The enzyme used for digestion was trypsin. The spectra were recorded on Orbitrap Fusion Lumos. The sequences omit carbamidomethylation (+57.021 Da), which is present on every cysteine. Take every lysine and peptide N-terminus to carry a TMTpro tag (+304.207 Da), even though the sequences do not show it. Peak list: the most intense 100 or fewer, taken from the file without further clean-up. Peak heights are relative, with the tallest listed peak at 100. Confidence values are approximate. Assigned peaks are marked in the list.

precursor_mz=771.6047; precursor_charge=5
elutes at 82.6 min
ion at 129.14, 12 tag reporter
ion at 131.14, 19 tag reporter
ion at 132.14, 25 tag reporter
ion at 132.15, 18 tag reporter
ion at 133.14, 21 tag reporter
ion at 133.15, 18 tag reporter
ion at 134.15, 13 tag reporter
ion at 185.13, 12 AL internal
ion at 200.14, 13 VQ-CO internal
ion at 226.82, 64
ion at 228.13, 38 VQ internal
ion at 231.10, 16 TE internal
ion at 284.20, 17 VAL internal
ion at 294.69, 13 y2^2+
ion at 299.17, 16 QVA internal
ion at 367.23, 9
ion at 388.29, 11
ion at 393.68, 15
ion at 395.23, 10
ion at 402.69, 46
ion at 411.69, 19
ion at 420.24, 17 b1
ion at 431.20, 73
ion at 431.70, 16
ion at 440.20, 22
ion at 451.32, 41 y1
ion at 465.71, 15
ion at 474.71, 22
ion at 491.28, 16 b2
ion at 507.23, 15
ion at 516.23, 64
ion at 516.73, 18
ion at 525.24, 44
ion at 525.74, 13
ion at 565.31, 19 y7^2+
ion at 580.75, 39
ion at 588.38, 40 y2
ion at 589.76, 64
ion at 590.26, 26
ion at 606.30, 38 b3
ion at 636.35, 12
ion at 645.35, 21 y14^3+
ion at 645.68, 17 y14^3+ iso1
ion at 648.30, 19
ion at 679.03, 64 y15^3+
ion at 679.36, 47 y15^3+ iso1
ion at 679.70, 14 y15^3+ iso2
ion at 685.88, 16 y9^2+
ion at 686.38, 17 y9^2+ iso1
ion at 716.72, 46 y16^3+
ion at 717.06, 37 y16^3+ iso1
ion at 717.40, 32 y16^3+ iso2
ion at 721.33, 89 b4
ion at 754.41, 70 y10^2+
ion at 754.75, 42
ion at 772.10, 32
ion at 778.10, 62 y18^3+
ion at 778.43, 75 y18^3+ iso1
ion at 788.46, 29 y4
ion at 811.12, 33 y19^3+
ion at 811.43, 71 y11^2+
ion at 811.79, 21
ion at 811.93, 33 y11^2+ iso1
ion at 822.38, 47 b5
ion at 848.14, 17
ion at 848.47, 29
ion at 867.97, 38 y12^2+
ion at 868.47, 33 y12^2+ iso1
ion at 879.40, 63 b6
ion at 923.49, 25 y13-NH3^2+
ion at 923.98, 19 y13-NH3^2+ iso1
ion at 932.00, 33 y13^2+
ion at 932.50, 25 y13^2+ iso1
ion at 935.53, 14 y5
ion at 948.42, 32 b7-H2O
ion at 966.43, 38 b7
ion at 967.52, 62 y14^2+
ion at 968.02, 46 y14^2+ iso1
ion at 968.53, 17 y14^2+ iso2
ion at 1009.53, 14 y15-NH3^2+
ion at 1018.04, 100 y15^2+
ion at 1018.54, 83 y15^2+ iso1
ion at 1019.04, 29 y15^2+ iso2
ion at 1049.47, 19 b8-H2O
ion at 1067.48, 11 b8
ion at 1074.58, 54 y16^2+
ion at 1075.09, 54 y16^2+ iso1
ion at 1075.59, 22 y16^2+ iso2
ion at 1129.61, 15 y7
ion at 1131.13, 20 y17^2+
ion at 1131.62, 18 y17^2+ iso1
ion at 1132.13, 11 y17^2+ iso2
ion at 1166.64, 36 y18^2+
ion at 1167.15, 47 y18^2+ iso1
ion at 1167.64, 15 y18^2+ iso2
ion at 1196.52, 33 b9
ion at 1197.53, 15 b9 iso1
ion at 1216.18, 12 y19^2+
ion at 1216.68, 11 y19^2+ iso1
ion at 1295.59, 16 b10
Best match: DAN(deam)DTGSTEVQVALLTAQINHLQGHFAEHK
Probability: 0.99
Chemical formula: C155[13C]14H267N43[15N]4O55 | Calculated mass: 3852.9892 Da | Precursor mass error: -0.5 ppm | Share of listed intensity explained: 75% | Bond coverage: 26 of 29 | Neutral mass: 3852.987 Da | Order taken from the database: L22-Q23, G24-H25, A27-E28